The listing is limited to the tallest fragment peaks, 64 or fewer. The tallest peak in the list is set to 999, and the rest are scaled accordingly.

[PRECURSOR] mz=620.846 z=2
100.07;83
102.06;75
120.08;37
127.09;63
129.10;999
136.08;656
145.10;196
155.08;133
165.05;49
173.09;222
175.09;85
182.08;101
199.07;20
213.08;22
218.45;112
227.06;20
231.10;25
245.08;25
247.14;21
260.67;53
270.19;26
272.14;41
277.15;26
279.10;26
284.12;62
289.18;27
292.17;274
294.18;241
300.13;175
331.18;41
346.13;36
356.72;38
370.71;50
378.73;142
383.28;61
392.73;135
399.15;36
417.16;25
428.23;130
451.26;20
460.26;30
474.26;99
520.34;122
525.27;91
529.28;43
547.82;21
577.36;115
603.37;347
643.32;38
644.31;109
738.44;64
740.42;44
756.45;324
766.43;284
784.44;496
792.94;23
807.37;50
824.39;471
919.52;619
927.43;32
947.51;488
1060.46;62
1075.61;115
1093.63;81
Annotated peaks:
294.18 y2 +KF
270.19 b2 +RI
383.28 b3 +L
520.34 b4 +H
260.67 b4^2+
784.44 b6 +TY
392.73 b6^2+
947.51 b7 +Y
474.26 b7^2+
1075.61 b8 +K
277.15 y2-NH3
603.37 b5-H2O
766.43 b6-H2O
756.45 a6
919.52 a7
120.08 F immonium
136.08 Y immonium
Top candidate: RILHTYYKF (confident, 99%)
Mods: none | Chemical formula: C61H89N15O13 | Monoisotopic mass: 1239.6764 Da | Explained intensity: 47% | Cleavages seen: 6 of 8 | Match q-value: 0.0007 | Precursor neutral mass: 1239.677 Da | Residues whose order the peaks leave open: R1-I2, T5-Y6

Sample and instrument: Sample organism: Homo sapiens. The sample: extract: MHC class I immunoprecipitated peptides. No protease was added before measurement. These spectra were measured on orbitrap.